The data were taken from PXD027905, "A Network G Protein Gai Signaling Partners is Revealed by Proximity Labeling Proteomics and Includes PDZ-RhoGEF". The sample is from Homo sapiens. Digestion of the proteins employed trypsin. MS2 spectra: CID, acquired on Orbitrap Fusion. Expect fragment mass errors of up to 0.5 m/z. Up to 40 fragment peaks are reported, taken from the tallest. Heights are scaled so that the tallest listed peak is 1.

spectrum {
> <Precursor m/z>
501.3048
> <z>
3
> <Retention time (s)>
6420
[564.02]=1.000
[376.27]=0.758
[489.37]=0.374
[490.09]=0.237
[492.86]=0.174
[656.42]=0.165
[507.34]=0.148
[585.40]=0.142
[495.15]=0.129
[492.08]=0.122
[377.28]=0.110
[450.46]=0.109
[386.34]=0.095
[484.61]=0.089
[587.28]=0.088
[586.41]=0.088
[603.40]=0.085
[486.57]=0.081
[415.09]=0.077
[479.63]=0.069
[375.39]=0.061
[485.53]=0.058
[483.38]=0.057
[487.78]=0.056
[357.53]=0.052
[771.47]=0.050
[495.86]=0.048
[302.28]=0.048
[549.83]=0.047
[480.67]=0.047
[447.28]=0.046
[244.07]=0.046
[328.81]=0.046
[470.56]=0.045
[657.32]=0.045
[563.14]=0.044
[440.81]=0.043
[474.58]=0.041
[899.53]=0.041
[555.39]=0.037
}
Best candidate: [TMT6plex]-ELLADQNLK[TMT6plex] (0.99)
PTMs: a TMT 6/10/11-plex tag on the N-terminus and a TMT 6/10/11-plex tag on K9
Formula: C61[13C]8H118N14[15N]2O20
Monoisotopic mass: 1500.8917 Da
Mass error: +0.6 ppm
Cleavages seen: 6 of 8
From protein: Ribosomal RNA processing protein 1 homolog B (RRP1B, Q14684)
Precursor neutral mass: 1500.893 Da
Stretches of unproven order: E1-L3
Peak annotations:
| m/z | ion |
|---|---|
| 376.27 | y1 |
| 489.37 | y2 |
| 603.40 | y3 |
| 302.28 | y3++ |
| 585.40 | b3 |
| 656.42 | b4 |
| 328.81 | b4++ |
| 771.47 | b5 |
| 386.34 | b5++ |
| 899.53 | b6 |
| 564.02 | b8++ |
| 450.46 | b6++ or y6-H2O++ |
| 377.28 | y1 13C |
| 657.32 | b4 13C |